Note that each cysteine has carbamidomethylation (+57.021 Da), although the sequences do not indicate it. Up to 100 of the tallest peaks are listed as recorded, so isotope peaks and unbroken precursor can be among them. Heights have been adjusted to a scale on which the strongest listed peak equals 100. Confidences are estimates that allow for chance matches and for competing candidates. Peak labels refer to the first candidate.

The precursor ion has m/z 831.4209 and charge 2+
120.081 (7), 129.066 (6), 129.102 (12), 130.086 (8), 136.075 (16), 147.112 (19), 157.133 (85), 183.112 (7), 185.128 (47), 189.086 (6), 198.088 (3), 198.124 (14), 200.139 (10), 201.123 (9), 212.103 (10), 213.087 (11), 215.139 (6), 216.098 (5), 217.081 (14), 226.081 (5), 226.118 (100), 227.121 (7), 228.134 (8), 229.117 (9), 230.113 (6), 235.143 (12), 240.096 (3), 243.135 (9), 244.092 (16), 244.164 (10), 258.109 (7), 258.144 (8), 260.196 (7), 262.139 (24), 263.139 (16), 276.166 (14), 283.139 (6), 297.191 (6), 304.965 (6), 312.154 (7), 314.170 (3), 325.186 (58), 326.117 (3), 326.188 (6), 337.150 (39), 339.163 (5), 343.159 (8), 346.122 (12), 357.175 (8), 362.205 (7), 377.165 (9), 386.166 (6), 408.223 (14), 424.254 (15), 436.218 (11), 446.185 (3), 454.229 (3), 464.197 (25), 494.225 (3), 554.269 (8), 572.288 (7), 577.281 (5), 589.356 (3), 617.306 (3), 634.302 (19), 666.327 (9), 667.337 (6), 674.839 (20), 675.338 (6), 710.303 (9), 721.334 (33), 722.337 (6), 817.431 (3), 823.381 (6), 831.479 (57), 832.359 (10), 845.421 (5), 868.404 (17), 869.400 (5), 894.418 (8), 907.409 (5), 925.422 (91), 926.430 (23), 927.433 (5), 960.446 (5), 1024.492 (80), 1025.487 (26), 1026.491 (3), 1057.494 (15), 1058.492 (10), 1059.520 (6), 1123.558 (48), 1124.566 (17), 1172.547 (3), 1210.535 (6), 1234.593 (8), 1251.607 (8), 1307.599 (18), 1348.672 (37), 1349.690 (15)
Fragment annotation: 147.112 is y1 +K; 262.139 is y2 +D; 377.165 is y3 +D; 464.197 is y4 +S; 577.281 is y5 +L; 634.302 is y6 +G; 721.334 is y7 +S; 868.404 is y8 +F; 925.422 is y9 +G; 1024.492 is y10 +V; 1123.558 is y11 +V; 1251.607 is y12 +Q; 1348.672 is y13 +P; 674.839 is y13++; 185.128 is b2 +AI; 314.170 is b3 +E; 129.102 is y1-H2O; 130.086 is y1-NH3; 446.185 is y4-H2O; 907.409 is y9-H2O; 1234.593 is y12-NH3; 617.306 is y12-H2O++; 666.327 is y13-NH3++; 157.133 is a2; 183.112 is internal-LS-H2O; 198.124 is internal-PQ-CO; 200.139 is internal-QV-CO; 201.123 is internal-LS; 215.139 is internal-IE-CO; 226.118 is internal-PQ; 228.134 is internal-QV; 243.135 is internal-IE; 258.144 is internal-SGL; 325.186 is internal-PQV; 424.254 is internal-PQVV; 454.229 is internal-EPQV; 120.081 is immonium F; 227.121 is internal-PQ iso1; 326.188 is internal-PQV iso1; 675.338 is y13++ iso1; 722.337 is y7 iso1; 869.400 is y8 iso1; 926.430 is y9 iso1; 927.433 is y9 iso2; 1025.487 is y10 iso1; 1026.491 is y10 iso2; 1124.566 is y11 iso1
ID: AIEPQVVGFSGLSDDK
Conf.: very high, 99%
Close rivals: none close
Mods: none | Formula: C73H116N18O26 | Monoisotopic mass: 1660.8308 Da | Mass error: -2.1 ppm | Intensity explained: 65% | Bonds covered: 14 of 15 | Protein: BAG family molecular chaperone regulator 5 (Bag5, Q8CI32) | Location: 22-37 | Species: Mus musculus | Measured neutral mass: 1660.827 Da | Stretches of unproven order: A1-I2

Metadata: Sampled organism(s): Mus musculus. The digestion used trypsin. Instrument: Q Exactive HF; fragmentation: HCD.